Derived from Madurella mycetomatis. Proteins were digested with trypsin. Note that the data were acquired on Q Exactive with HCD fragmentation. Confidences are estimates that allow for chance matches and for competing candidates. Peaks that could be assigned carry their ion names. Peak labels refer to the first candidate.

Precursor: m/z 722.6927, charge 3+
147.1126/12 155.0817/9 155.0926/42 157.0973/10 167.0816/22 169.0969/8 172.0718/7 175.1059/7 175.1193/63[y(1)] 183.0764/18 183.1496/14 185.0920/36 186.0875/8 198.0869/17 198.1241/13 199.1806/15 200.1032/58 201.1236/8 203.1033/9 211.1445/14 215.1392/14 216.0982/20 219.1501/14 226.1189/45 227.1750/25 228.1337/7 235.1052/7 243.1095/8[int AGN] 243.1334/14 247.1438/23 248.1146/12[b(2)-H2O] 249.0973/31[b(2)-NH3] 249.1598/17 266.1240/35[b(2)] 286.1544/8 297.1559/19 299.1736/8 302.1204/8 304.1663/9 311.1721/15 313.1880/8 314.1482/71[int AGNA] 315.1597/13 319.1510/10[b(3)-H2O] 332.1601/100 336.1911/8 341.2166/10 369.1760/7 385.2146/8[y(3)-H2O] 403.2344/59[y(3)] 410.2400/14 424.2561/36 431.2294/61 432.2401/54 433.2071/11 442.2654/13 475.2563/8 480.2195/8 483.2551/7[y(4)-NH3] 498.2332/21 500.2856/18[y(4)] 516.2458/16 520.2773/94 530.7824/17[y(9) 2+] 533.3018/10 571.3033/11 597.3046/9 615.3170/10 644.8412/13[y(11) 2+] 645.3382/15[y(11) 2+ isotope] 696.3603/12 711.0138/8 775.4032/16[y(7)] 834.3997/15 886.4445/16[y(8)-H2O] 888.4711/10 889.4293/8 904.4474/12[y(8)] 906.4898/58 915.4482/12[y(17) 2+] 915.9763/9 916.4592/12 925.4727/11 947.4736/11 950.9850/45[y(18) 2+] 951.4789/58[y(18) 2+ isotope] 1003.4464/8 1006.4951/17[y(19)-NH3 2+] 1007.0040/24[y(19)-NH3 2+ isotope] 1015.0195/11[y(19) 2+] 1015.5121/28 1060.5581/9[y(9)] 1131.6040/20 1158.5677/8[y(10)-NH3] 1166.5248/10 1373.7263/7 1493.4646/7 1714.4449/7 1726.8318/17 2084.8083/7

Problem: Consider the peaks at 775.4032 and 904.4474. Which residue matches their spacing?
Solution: Measured gap 129.0442 versus residue mass 129.0426: a match to glutamate (E).

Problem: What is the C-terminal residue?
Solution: Arginine, symbol R.

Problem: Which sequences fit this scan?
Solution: HQAGNAGIELDREGFAPLDR [near certain, 99%]

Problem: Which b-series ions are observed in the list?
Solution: b2.

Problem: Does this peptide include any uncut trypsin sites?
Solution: No cut occurred after R12, so the count is 1.

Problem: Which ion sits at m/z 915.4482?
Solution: m/z 915.4482, ion y(17) 2+, the last 17 residues (GNAGIELDREGFAPLDR), charge 2+.

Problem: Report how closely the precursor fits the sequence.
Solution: The error is -2.4 ppm, given a calculated m/z of 722.6944.